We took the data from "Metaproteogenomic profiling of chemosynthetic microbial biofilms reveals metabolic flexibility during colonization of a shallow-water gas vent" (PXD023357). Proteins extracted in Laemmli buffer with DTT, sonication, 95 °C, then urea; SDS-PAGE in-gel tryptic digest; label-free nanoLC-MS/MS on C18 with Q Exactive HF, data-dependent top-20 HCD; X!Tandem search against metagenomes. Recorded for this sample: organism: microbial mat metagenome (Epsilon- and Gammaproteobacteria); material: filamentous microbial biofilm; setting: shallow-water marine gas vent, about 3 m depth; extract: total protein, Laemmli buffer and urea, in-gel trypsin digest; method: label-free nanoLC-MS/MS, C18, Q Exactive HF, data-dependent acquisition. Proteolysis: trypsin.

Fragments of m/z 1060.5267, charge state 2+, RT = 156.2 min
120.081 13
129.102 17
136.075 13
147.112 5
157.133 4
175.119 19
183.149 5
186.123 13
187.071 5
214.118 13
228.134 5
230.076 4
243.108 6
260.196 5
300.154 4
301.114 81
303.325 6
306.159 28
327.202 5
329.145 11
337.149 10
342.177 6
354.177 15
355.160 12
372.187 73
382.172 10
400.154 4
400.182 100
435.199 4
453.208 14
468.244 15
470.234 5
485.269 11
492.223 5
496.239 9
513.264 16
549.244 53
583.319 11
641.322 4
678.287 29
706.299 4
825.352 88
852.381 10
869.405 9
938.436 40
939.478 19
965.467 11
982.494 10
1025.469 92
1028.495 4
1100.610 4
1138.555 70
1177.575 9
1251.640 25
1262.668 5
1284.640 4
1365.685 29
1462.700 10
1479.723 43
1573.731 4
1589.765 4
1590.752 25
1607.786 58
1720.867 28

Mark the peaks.
m/z 175.119: y1
m/z 306.159: y2
m/z 435.199: y3
m/z 492.223: y4
m/z 549.244: y5
m/z 678.287: y6
m/z 825.352: y7
m/z 938.436: y8
m/z 1025.469: y9
m/z 1138.555: y10
m/z 1251.640: y11
m/z 1365.685: y12
m/z 1479.723: y13
m/z 1607.786: y14
m/z 1720.867: y15
m/z 187.071: b2
m/z 301.114: b3
m/z 400.182: b4
m/z 513.264: b5
m/z 641.322: b6
m/z 869.405: b8
m/z 982.494: b9
m/z 1462.700: y13-NH3
m/z 1589.765: y14-H2O
m/z 1590.752: y14-NH3
m/z 382.172: b4-H2O
m/z 496.239: b5-NH3
m/z 852.381: b8-NH3
m/z 965.467: b9-NH3
m/z 372.187: a4
m/z 485.269: a5
m/z 186.123: int NV-CO
m/z 214.118: int NV
m/z 228.134: int NL
m/z 230.076: int DN
m/z 243.108: int QN
m/z 327.202: int NVI
m/z 329.145: int DNV
m/z 342.177: int NNL
m/z 470.234: int IQNN
m/z 120.081: immonium F

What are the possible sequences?
ADNVIQNNLLSIFEGGEMR, 99%

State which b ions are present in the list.
b2, b3, b4, b5, b6, b8 and b9.

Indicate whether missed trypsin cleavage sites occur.
The peptide contains none.

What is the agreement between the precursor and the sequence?
The deviation from the calculated m/z of 1060.5257 is +1.0 ppm.

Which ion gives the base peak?
The ion b4 gives the peak at m/z 400.182; it corresponds to the first 4 residues (ADNV), charge 1+.